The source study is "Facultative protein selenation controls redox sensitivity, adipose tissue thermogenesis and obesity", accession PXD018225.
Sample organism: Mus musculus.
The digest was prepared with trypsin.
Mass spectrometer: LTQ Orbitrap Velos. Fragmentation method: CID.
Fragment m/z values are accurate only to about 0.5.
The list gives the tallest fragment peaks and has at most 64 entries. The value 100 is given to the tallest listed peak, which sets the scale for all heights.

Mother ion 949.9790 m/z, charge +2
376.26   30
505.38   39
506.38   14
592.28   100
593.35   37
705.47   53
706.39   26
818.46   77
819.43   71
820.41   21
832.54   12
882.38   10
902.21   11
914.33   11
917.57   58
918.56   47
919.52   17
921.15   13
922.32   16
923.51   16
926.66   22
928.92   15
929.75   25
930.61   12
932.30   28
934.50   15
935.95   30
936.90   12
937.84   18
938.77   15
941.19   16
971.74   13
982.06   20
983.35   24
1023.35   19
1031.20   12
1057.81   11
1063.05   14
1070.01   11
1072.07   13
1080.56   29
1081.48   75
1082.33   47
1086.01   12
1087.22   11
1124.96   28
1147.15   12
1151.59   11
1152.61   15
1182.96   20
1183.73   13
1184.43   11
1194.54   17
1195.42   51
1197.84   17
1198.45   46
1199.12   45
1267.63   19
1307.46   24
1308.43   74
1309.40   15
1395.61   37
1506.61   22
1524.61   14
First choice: C[+125.0477]EFQDAYVLLSEK[+229.1629]
Confidence: 99%
Other possibilities: nothing close
Modified residues: N-ethylmaleimide on C1 and a TMT 6/10/11-plex tag on K13
Molecular formula: C83[13C]4H132N17[15N]O27S
Explained intensity: 40%
Cleavages seen: 8 of 12
From protein: 60 kDa heat shock protein, mitochondrial (Hspd1, P63038)
Protein positions: 237-249
Protein's organism: Mus musculus
Measured neutral mass: 1897.943 Da
Residues the ladder does not order: C1-D5
Fragment ions: 376.26 is y1, 505.38 is y2, 506.38 is y2 iso1, 592.28 is y3, 593.35 is y3 iso1, 705.47 is y4, 706.39 is y4 iso1, 818.46 is y5, 917.57 is y6, 941.19 is precursor-H2O^2+, 1080.56 is y7, 1081.48 is b8, 1082.33 is b8 iso1, 1151.59 is y8, 1194.54 is b9, 1307.46 is b10, 1506.61 is b12-NH3